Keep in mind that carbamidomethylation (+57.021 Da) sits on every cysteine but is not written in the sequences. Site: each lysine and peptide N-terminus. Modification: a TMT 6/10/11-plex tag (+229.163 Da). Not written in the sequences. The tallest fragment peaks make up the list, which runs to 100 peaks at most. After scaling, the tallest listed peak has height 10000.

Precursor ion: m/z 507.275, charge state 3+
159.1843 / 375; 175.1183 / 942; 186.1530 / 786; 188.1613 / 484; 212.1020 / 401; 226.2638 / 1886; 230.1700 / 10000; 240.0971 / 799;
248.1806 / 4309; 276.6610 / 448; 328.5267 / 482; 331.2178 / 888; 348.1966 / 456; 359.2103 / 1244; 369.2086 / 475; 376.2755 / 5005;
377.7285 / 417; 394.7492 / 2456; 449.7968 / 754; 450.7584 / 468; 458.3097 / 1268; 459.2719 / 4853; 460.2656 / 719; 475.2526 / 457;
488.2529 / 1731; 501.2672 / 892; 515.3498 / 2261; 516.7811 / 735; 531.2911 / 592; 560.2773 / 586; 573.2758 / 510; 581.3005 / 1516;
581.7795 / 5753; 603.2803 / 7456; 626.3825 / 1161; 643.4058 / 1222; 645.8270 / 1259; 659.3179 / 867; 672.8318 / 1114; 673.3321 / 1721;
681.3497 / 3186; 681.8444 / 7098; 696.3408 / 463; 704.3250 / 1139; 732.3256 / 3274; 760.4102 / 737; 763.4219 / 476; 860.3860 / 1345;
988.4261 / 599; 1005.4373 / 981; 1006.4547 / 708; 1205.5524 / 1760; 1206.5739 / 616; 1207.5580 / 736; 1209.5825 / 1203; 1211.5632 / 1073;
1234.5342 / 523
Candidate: EEDEQQRK
Confidence: high
Modifications: only the fixed ones; Chemical formula: C57[13C]8H108N16[15N]2O23; Share of listed intensity explained: 51%; Source protein: Probable RNA-binding protein 23 (RBM23, Q86U06); Position in protein: 21-28; Observed mass: 1518.803 Da
Assigned peaks: 230.1700 whole tag, 331.2178 a1, 359.2103 b1, 376.2755 y1, 394.7492 y4++, 450.7584 y5-NH3++, 459.2719 y5++, 460.2656 a2, 488.2529 b2, 501.2672 parent-H2O+++, 515.3498 y2-NH3, 516.7811 y6++, 581.3005 y7++, 603.2803 b3, 643.4058 y3-NH3, 704.3250 a4, 732.3256 b4, 760.4102 parent++, 860.3860 b5, 988.4261 b6

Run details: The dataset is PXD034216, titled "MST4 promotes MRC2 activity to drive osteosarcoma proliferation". Species: Homo sapiens. Recorded for this sample: strain: SaOS-2; material: osteosarcoma cells; tmt mix: MST4 overexpression and empty vector control, three replicates each. For digestion, trypsin was used. How were the spectra acquired? On Orbitrap Fusion, using HCD.